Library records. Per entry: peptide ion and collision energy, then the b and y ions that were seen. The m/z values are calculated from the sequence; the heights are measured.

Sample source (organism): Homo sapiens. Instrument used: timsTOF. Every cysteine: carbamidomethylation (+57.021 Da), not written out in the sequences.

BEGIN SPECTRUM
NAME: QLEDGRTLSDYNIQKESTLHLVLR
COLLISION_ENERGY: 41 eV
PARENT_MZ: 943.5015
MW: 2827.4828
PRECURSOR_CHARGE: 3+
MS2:
(500.355,66) "y_4"
(598.362,77) "y_10^2"
(662.391,88) "y_11^2"
(696.823,68) "b_12^2"
(718.933,79) "y_12^2"
(750.498,61) "y_6"
(851.546,52) "y_7"
(857.486,67) "y_14^2"
(913.474,54) "b_8"
(938.578,26) "y_8"
(1000.506,11) "b_9"
(1040.003,100) "b_18^2"
(1067.621,76) "y_9"
(1323.774,66) "y_11"
(1327.693,80) "b_23^2"
END SPECTRUM

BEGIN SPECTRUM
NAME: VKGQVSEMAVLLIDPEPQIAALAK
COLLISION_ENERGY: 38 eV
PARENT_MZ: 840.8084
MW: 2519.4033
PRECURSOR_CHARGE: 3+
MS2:
(406.255,39) "y_8^2"
(413.251,38) "b_4"
(465.739,37) "b_9^2"
(470.777,74) "y_9^2"
(473.308,36) "y_5"
(512.319,25) "b_5"
(515.273,58) "b_10^2"
(519.303,95) "y_10^2"
(571.816,79) "b_11^2"
(576.817,100) "y_11^2"
(586.392,36) "y_6"
(628.358,19) "b_12^2"
(633.359,66) "y_12^2"
(684.900,28) "b_13^2"
(689.901,41) "y_13^2"
(742.413,39) "b_14^2"
(746.443,32) "y_14^2"
(811.504,40) "y_8"
(859.434,26) "b_8"
(930.471,55) "b_9"
(1029.540,46) "b_10"
(1037.599,56) "y_10"
(1152.626,18) "y_11"
(1255.708,40) "b_12"
(1265.710,27) "y_12"
END SPECTRUM

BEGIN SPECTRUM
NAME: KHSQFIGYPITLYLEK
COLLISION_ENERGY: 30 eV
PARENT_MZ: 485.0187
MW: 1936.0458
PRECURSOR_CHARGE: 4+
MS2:
(371.206,89) "b_6^2"
(389.239,55) "y_3"
(399.716,100) "b_7^2"
(481.252,79) "b_4"
(529.775,73) "b_9^2"
(552.303,78) "y_4"
(628.320,43) "b_5"
(665.387,10) "y_5"
(693.382,34) "b_12^2"
(741.404,78) "b_6"
(766.435,52) "y_6"
(798.426,64) "b_7"
(879.519,45) "y_7"
(961.489,64) "b_8"
END SPECTRUM

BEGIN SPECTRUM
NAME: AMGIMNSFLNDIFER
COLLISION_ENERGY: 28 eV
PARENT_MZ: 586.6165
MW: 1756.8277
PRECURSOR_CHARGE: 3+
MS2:
(304.162,23) "y_2"
(397.196,19) "y_6^2"
(451.230,15) "y_3"
(504.231,11) "b_5"
(564.314,14) "y_4"
(679.341,34) "y_5"
(793.384,100) "y_6"
END SPECTRUM

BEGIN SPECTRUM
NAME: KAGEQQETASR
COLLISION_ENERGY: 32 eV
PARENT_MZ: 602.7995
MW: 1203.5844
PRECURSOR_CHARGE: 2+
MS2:
(262.151,75) "y_2"
(434.236,100) "y_4"
(563.278,68) "y_5"
(691.337,11) "y_6"
(771.363,59) "b_7"
(819.396,52) "y_7"
(1005.460,84) "y_9"
(1076.497,58) "y_10"
END SPECTRUM

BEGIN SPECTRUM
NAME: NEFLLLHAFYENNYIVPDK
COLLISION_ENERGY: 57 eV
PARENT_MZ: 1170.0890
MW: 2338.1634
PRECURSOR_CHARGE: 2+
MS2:
(262.140,43) "y_2"
(359.193,58) "y_3"
(391.161,61) "b_3"
(458.261,100) "y_4"
(504.245,52) "b_4"
(617.329,29) "b_5"
(730.413,38) "b_6"
(734.408,41) "y_6"
(867.472,41) "b_7"
(938.509,27) "b_8"
(962.494,11) "y_8"
(1085.578,21) "b_9"
(1254.600,29) "y_10"
(1472.706,28) "y_12"
END SPECTRUM